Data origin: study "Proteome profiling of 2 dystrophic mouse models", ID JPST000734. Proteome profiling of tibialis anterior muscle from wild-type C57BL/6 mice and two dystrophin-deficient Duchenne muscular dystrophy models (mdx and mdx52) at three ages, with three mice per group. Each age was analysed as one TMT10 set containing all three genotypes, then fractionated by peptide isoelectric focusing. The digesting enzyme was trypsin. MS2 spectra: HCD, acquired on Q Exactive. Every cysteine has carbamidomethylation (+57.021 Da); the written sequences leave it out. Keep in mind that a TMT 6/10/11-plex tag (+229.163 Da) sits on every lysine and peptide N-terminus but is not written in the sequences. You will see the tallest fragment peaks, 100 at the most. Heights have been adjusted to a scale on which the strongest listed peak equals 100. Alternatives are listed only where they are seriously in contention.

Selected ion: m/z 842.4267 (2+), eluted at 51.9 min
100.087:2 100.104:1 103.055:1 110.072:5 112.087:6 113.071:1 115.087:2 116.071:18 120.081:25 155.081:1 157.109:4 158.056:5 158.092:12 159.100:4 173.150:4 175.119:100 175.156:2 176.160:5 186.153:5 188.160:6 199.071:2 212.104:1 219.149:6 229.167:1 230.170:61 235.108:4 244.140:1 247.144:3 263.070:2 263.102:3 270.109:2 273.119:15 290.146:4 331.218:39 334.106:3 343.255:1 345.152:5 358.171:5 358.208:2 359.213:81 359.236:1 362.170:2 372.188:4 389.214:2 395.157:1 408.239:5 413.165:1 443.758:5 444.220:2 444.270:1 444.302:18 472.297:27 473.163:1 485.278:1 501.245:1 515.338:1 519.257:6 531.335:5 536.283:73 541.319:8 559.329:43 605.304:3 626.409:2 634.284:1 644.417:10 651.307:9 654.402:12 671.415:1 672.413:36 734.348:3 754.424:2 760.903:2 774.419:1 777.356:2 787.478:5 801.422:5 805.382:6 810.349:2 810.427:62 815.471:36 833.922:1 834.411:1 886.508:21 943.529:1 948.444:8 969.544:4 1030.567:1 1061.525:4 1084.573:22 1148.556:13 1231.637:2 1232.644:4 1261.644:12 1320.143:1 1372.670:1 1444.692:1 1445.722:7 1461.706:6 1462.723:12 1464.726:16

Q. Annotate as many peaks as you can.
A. 112.087 (R-NH3 immonium), 120.081 (F immonium), 157.109 (y1-H2O), 158.092 (y1-NH3), 175.119 (y1), 219.149 (internal FV-CO), 230.170 (tag ion), 235.108 (internal DF-CO), 247.144 (internal FV), 263.070 (internal M[Oxidation]D), 263.102 (internal DF), 273.119 (y2-NH3), 290.146 (y2), 331.218 (a1), 334.106 (internal AM[Oxidation]D), 359.213 (b1), 362.170 (internal DFV), 372.188 (y3-NH3), 389.214 (y3), 444.302 (a2), 472.297 (b2), 519.257 (y4-NH3), 531.335 (a3), 536.283 (y4), 541.319 (b3-H2O), 559.329 (b3), 634.284 (y5-NH3), 644.417 (a4), 651.307 (y5), 654.402 (b4-H2O), 672.413 (b4), 734.348 (y6-CH4SO), 787.478 (a5), 805.382 (y7-CH4SO), 810.427 (precursor-CH4SO²⁺), 815.471 (b5), 886.508 (b6), 948.444 (y8-CH4SO), 969.544 (b7-CH4SO), 1061.525 (y9-CH4SO), 1084.573 (b8-CH4SO), 1148.556 (y10-CH4SO), 1231.637 (b9-CH4SO), 1261.644 (y11-CH4SO)

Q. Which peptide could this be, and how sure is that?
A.
1) EISLE[Methyl]AM[Oxidation]DFVDR (fairly high)

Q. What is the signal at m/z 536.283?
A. m/z 536.283 represents y4, namely the last 4 residues (FVDR), charge 1+.